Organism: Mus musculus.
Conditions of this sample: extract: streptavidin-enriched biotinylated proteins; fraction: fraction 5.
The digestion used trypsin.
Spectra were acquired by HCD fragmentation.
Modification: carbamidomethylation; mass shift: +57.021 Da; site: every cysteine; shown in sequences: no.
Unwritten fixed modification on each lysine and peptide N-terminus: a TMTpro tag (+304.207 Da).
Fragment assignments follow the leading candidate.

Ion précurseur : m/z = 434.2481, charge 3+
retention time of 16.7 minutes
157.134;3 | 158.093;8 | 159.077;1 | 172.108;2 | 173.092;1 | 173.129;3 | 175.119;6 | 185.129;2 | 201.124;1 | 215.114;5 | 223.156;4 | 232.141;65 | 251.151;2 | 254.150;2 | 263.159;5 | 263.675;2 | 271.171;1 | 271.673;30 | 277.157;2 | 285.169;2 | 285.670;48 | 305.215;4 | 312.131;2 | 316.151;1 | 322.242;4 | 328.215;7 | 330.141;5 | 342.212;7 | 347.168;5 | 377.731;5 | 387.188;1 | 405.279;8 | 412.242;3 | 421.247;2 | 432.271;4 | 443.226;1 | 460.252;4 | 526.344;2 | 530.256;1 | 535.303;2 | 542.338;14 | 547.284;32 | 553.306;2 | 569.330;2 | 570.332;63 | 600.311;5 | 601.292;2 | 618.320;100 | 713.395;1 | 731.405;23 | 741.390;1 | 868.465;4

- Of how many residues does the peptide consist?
  9 residues in total.

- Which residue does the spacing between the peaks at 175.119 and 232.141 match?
  The gap comes to 57.022. The residue that fits is glycine (G), residue mass 57.021.

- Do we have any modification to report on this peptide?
  The answer is no.

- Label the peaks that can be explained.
  157.134 -> internal IA-28, 158.093 -> y1-17, 159.077 -> internal AS, 173.129 -> internal SI-28, 175.119 -> y1, 185.129 -> internal IA, 201.124 -> internal SI, 215.114 -> y2-17, 223.156 -> internal HI-28, 232.141 -> y2, 251.151 -> internal HI, 277.157 -> b2-17^2, 285.670 -> b2^2, 305.215 -> cleaved tag, 316.151 -> internal SID, 330.141 -> y3-17, 342.212 -> b3^2, 347.168 -> y3, 377.731 -> b4^2, 387.188 -> internal ASID, 405.279 -> a1, 412.242 -> b5-18^2, 421.247 -> b5^2, 443.226 -> y4-17, 460.252 -> y4, 530.256 -> y5-17, 535.303 -> b7^2, 542.338 -> a2, 547.284 -> y5, 553.306 -> b2-17, 570.332 -> b2, 600.311 -> y6-18, 601.292 -> y6-17, 618.320 -> y6, 713.395 -> y7-18, 731.405 -> y7, 868.465 -> y8

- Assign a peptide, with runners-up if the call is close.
  QHIASIDGR - very high, 99%

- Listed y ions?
  y1, y2, y3, y4, y5, y6, y7 and y8.

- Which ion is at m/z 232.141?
  Peak at m/z 232.141, assigned y2: the last 2 residues (GR), charge 1+.

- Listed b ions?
  b2, b3, b4, b5 and b7.